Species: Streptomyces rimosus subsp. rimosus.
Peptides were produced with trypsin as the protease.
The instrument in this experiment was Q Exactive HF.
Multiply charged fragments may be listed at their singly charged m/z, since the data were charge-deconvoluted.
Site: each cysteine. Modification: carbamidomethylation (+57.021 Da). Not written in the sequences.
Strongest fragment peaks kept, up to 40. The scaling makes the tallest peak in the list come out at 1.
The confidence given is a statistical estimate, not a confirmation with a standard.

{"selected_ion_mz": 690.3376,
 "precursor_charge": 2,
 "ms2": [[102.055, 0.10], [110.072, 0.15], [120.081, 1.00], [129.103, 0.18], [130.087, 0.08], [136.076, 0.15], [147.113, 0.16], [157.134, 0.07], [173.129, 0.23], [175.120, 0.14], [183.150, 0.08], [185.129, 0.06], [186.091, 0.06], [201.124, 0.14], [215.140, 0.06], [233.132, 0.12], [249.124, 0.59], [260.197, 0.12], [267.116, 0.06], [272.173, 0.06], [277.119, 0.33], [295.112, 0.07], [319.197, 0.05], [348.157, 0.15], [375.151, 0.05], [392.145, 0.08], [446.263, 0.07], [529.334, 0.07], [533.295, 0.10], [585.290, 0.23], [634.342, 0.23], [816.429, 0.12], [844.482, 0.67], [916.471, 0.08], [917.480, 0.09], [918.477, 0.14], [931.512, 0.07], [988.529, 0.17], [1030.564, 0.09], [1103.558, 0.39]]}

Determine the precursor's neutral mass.
1378.661 Da [(m/z − 1.00728) × 2].

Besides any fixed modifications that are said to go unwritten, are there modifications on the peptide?
No.

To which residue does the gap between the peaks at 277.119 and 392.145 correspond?
A residue mass of 115.027, that of aspartate (D), matches the observed gap of 115.026.

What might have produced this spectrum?
FEDGSPITSADIK [firm, 99%]

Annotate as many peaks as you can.
Imm-E 102.055, Imm-F 120.081, y1-H2O 129.103, y1-NH3 130.087, y1 147.113, internal-IT 215.140, a2 249.124, y2 260.197, b2 277.119, internal-TSAD 375.151, b3 392.145, y4 446.263, y5 533.295, internal-PITSAD 585.290, y6 634.342, y8 844.482, y9 931.512, y10 988.529, y11 1103.558

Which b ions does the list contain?
b2 and b3.